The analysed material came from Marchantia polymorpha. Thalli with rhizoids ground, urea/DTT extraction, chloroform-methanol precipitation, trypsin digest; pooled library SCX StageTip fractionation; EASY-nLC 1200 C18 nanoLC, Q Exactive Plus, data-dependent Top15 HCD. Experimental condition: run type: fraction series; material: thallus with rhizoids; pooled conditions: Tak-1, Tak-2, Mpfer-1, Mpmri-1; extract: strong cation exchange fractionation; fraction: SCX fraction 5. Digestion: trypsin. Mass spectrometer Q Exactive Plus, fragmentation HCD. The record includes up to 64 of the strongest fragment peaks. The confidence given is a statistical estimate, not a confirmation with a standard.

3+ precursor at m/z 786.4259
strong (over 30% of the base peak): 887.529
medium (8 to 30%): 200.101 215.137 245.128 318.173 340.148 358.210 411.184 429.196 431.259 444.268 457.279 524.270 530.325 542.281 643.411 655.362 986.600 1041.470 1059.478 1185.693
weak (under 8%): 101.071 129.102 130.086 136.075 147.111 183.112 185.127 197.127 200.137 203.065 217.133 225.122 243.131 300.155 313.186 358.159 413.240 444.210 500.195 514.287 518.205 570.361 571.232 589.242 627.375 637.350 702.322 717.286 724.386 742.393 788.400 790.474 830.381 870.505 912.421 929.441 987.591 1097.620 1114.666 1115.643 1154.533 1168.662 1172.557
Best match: ELDALLSDDSLAQVPFLVLGNK
Conf.: high
Monoisotopic mass: 2356.2526 Da
Explained intensity: 87%
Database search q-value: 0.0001
Protein: GTP-binding protein SAR1A (AXG93_3932s1170, A0A176VJ02)
Species: Marchantia polymorpha
Stretches of unproven order: E1-L2, D8-S10, G20-N21
Marked peaks: 101.071 (imm(Q)), 129.102 (y1-H2O), 130.086 (y1-NH3), 147.111 (y1), 185.127 (int(AL)), 197.127 (int(VP)), 200.101 (int(AQ)), 203.065 (int(SD)), 215.137 (a2), 217.133 (int(PF-CO)), 225.122 (b2-H2O), 243.131 (b2), 245.128 (int(PF)), 300.155 (int(LDA)), 313.186 (int(LAQ)), 318.173 (y3), 340.148 (b3-H2O), 358.159 (b3), 358.210 (int(PFL)), 411.184 (b4-H2O), 413.240 (int(LDAL)), 429.196 (b4), 431.259 (y4), 444.268 (y8++), 457.279 (int(VPFL)), 514.287 (a5), 524.270 (b5-H2O), 530.325 (y5), 542.281 (b5), 570.361 (int(PFLVL)), 637.350 (b6-H2O), 643.411 (y6), 655.362 (b6), 724.386 (b7-H2O), 742.393 (b7), 790.474 (y7), 870.505 (y8-NH3), 887.529 (y8), 986.600 (y9), 1041.470 (b10-H2O), 1059.478 (b10), 1097.620 (y10-NH3), 1114.666 (y10), 1154.533 (b11-H2O), 1168.662 (y11-NH3), 1172.557 (b11), 1185.693 (y11)